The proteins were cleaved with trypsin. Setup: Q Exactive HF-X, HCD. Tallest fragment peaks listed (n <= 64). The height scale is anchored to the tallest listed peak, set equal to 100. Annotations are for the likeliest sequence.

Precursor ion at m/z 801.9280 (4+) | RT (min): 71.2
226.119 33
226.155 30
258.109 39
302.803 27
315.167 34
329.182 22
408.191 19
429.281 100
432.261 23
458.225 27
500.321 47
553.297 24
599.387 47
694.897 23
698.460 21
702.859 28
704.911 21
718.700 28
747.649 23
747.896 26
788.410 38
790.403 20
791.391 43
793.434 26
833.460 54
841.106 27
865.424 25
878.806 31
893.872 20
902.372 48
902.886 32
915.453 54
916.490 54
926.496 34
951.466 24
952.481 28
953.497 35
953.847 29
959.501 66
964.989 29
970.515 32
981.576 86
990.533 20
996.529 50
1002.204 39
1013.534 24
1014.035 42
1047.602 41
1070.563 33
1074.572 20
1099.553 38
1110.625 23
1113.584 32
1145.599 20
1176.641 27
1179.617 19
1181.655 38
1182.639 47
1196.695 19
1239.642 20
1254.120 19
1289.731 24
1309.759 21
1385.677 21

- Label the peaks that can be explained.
  - y4, 429.28
- y10, 981.58
- y28^3, 959.50
- y27^3, 916.49
- y17^2, 833.46
- y6, 599.39
- y5, 500.32
- y20^2 isotope, 1014.04
- y29^3, 1002.20
- int QE, 258.11
- y23^3, 788.41
- y12, 1181.66
- y18^2, 926.50
- y22^2, 1113.58
- y26^3, 878.81
- int PK, 226.16
- b4, 458.23
- y25^3, 841.11
- b5-18, 553.30
- y20^2, 1013.53
- y11, 1110.63
- b3, 329.18
- y14^2, 704.91
- y7, 698.46
- y13, 1309.76
- b15-17^2, 790.40
- b11, 1179.62
- b24^2, 1254.12

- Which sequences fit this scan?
  SLQELLSAHSLSSWGAEVKAEPGEVVAPKGK (0.99)
Looks chimeric with: SQVIEGISRLICSAK (2+), giving b3 315.17, y4 408.19, y10 1047.60, y11 1176.64, b11 1196.70, y12 1289.73